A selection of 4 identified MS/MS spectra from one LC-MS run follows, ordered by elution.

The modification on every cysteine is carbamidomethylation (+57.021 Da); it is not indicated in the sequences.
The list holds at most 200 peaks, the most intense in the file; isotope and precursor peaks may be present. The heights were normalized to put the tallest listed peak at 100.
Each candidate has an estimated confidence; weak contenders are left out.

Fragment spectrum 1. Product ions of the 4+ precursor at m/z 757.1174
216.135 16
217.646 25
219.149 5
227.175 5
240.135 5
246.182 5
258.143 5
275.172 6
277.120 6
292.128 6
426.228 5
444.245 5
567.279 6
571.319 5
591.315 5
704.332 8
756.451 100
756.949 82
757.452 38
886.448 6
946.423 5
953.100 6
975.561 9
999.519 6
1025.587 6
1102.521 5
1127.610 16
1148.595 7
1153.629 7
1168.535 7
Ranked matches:
* VSKEFVYQAIQHSDQYGVNQHYEKQ | good
Assigned peaks:
704.332  y5
1168.535  y19(2+)
1148.595  b10-17
567.279  y4
275.172  y2
426.228  b4-18
444.245  b4
1102.521  y9
591.315  b5
946.423  y7
258.143  y2-17

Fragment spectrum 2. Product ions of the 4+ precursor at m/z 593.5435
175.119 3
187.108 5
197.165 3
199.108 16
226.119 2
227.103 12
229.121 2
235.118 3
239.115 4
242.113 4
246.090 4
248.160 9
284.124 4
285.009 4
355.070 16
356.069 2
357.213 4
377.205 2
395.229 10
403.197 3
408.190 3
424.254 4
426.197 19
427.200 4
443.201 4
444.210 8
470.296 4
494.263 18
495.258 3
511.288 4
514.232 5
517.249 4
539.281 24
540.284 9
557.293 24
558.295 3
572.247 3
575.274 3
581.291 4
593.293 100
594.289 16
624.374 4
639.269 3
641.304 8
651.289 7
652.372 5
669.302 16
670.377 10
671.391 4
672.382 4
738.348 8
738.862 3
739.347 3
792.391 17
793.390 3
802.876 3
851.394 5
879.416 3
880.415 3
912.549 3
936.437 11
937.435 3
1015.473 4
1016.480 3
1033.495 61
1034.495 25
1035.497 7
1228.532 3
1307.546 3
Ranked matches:
* EAKDLLPEGFTHPGSPNGEFTK | firm
Assigned peaks:
1033.495  y10
1034.495  y10 isotope
557.293  b5
539.281  b5-18
426.197  b4-18
792.391  y7
669.302  internal-PEGFTH
199.108  internal-PE-28
227.103  internal-PE
936.437  y9
670.377  b6
395.229  y3
540.284  b5-18 isotope
248.160  y2
444.210  b4
738.348  y14(2+)
1035.497  y10 2nd isotope
851.394  y16(2+)
652.372  b6-18
517.249  y10(2+)
470.296  internal-KDLL
427.200  b4-18 isotope
239.115  internal-TH
581.291  y5
242.113  internal-PGS
357.213  internal-KDL
284.124  internal-PEG
1015.473  y10-18
443.201  internal-GFTH
235.118  internal-HP
937.435  y9 isotope
802.876  y15(2+)
879.416  y8
793.390  y7 isotope
1016.480  y10-18 isotope
558.295  b5 isotope

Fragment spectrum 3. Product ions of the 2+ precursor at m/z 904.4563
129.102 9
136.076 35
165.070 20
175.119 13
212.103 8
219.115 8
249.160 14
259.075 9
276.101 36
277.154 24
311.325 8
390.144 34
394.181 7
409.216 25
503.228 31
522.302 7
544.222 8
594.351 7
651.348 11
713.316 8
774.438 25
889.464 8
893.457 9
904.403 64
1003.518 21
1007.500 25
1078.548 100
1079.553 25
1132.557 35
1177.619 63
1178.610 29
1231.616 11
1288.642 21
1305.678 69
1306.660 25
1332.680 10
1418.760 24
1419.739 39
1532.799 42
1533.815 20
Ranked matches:
* M(+15.99)QNLQVANLEEIAYR | firm
Assigned peaks:
1078.548  y9
1305.678  y11
1177.619  y10
1532.799  y13
276.101  b2
136.076  immonium Y
390.144  b3
503.228  b4
1079.553  y9 isotope
409.216  y3
1418.760  y12
1288.642  y11-17
1533.815  y13 isotope
175.119  y1
651.348  y5
259.075  b2-17
212.103  b2-64
522.302  y4

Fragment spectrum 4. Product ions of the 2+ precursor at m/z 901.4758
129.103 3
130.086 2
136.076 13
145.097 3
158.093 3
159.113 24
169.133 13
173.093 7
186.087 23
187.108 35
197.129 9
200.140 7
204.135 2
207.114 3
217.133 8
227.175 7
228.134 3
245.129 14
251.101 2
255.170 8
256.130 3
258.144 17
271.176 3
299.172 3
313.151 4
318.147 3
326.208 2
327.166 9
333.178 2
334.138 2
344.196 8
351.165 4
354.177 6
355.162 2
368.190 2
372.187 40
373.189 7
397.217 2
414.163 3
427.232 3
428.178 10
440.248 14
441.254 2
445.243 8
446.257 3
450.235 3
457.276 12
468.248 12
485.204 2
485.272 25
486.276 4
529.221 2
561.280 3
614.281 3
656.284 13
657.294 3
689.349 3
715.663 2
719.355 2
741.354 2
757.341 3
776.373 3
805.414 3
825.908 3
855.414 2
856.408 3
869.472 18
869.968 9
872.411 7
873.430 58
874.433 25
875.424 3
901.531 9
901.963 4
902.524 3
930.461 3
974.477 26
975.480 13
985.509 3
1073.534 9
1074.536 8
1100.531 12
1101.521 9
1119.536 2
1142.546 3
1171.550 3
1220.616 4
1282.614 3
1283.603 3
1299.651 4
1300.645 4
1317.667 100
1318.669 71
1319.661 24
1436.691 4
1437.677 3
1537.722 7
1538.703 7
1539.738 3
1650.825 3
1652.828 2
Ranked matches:
* SVANIPFVTPSQDLDAK | good
Assigned peaks:
1317.667  y12
1318.669  y12 isotope
873.430  y8
372.187  b4
187.108  b2
974.477  y9
874.433  y8 isotope
485.272  b5
159.113  a2
1319.661  y12 2nd isotope
186.087  internal-AN
258.144  b3
245.129  internal-PF
975.480  y9 isotope
656.284  internal-PSQDLD
457.276  a5
468.248  b5-17
428.178  internal-PSQD
1073.534  y10
344.196  internal-PFV
217.133  internal-PF-28
1074.536  y10 isotope
445.243  internal-PFVT
373.189  b4 isotope
200.140  y2-18
354.177  b4-18
1220.616  y11
486.276  b5 isotope
1299.651  y12-18
313.151  internal-PSQ
1300.645  y12-18 isotope
158.093  internal-AN-28
689.349  y6
299.172  internal-ANI
228.134  internal-NI
856.408  y8-17
129.103  y1-18
776.373  y7
446.257  y4
561.280  y5
855.414  y8-18
355.162  b4-17
333.178  y3
130.086  y1-17

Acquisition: The sample under study is from Streptococcus mutans serotype C. Sample details: material: cytoplasmic membrane; medium: Terleckyj defined medium; genotype: srtA deletion. Enzyme: trypsin. The mass spectrometer was Q Exactive HF.